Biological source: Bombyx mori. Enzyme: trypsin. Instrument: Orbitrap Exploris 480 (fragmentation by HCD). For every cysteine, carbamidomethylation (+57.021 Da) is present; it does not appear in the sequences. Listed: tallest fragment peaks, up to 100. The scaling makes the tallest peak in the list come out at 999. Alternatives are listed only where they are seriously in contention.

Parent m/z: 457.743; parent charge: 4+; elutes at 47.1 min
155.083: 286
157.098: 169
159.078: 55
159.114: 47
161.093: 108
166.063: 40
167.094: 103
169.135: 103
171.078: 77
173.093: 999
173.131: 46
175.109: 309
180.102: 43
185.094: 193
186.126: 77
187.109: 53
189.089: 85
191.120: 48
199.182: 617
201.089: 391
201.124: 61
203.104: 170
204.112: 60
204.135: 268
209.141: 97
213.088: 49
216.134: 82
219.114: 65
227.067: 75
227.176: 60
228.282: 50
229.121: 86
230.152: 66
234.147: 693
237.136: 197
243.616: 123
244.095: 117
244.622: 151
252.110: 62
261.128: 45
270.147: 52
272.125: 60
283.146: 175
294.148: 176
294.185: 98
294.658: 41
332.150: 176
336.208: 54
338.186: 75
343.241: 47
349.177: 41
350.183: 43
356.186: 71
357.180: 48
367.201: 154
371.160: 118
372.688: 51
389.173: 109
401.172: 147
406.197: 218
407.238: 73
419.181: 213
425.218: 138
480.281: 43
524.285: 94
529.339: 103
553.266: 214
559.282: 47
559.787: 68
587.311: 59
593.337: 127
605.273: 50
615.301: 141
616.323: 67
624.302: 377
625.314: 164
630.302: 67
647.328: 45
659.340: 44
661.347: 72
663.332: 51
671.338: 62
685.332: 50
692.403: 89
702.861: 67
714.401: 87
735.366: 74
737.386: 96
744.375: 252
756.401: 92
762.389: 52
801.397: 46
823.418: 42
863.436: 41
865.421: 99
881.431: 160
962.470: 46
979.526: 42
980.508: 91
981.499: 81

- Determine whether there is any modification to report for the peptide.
  No, there is none to report.

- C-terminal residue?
  K = lysine.

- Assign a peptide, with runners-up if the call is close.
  {"LIDQQNHNKIAFGDSK": 0.99}

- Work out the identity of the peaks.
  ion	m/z
y2	234.147
y3	349.177
y4	406.197
y5	553.266
y6	624.302
y7	737.386
y9	979.526
y14^2+	801.397
b2	227.176
b7^2+	425.218
y2-H2O	216.134
y3-NH3	332.150
y4-NH3	389.173
y12-NH3^2+	671.338
y13-NH3^2+	735.366
a2	199.182
internal-IDQ	357.180

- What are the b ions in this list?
  b2 and b7.

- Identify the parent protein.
  Low molecular mass lipoprotein PBMHP-6 (P09334), residues 122 to 137 (other genes whose proteins hold it: 1).

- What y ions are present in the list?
  y2, y3, y4, y5, y6, y7, y9 and y14.

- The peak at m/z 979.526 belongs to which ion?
  That peak, m/z 979.526, is y9: the last 9 residues (NKIAFGDSK), charge 1+.